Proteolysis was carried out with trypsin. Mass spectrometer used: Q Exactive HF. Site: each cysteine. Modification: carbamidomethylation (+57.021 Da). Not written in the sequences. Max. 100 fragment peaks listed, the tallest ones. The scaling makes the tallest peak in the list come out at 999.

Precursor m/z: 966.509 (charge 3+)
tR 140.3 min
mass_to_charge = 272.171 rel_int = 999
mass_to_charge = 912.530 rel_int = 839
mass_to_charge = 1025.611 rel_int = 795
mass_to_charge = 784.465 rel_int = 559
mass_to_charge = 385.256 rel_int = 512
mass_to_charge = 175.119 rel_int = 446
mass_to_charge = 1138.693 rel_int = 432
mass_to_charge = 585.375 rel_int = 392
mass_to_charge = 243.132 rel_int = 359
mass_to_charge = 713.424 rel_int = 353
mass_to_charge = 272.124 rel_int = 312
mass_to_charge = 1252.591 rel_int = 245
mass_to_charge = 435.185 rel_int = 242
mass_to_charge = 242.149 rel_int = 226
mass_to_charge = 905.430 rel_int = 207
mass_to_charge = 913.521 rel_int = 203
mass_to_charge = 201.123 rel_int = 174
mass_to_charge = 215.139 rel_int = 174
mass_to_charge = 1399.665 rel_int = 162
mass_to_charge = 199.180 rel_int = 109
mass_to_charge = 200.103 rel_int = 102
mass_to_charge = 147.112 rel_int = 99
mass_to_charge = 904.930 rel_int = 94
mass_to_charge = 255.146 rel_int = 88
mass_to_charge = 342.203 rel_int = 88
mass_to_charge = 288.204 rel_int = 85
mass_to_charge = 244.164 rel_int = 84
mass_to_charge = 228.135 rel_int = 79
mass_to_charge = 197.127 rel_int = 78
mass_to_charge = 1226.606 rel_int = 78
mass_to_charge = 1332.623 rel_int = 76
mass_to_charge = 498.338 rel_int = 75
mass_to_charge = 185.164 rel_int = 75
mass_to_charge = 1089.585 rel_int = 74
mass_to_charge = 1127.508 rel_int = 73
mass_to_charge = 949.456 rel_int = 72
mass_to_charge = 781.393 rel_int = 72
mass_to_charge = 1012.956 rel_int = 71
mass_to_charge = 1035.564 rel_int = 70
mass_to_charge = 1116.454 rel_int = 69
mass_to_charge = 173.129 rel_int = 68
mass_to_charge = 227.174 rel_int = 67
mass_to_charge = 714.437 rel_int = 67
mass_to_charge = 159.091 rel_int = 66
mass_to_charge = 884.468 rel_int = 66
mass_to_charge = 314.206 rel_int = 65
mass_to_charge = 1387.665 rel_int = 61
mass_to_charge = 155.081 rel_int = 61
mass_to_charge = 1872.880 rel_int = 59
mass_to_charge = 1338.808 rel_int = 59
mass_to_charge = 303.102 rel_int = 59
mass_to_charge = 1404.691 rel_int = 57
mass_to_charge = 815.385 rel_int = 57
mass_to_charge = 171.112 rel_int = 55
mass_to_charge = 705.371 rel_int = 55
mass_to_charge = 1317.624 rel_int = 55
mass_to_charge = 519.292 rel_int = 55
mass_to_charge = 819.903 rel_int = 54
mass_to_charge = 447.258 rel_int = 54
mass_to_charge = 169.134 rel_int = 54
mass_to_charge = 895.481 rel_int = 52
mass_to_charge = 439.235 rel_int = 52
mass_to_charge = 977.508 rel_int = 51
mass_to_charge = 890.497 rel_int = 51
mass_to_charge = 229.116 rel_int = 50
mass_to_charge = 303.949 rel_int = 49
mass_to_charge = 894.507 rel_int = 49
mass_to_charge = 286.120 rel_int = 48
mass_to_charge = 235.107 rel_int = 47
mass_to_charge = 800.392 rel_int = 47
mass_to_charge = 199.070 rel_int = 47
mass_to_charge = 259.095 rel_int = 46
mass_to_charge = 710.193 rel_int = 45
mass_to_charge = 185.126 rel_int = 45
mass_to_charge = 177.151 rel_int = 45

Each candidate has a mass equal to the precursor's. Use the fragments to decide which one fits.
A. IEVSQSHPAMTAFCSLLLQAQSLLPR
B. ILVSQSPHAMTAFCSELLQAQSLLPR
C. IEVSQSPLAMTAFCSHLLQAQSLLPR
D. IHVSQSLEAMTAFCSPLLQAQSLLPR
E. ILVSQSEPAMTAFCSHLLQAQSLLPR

Chosen: A (IEVSQSHPAMTAFCSLLLQAQSLLPR).

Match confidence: 99%
Explained peaks: {"173.129": "int SL-CO", "175.119": "y1", "199.180": "int LL-CO", "200.103": "int QA", "201.123": "int SL", "215.139": "a2", "227.174": "int LL", "229.116": "int EV", "242.149": "int LQ", "243.132": "b2", "255.146": "y2-NH3", "272.171": "y2", "314.206": "a3", "342.203": "b3", "385.256": "y3", "498.338": "y4", "585.375": "y5", "713.424": "y6", "781.393": "b7", "784.465": "y7", "894.507": "y8-H2O", "912.530": "y8", "949.456": "b9", "1025.611": "y9", "1138.693": "y10", "1226.606": "y22-NH3++", "1252.591": "b12", "1338.808": "y12", "1399.665": "b13", "1872.880": "b17"}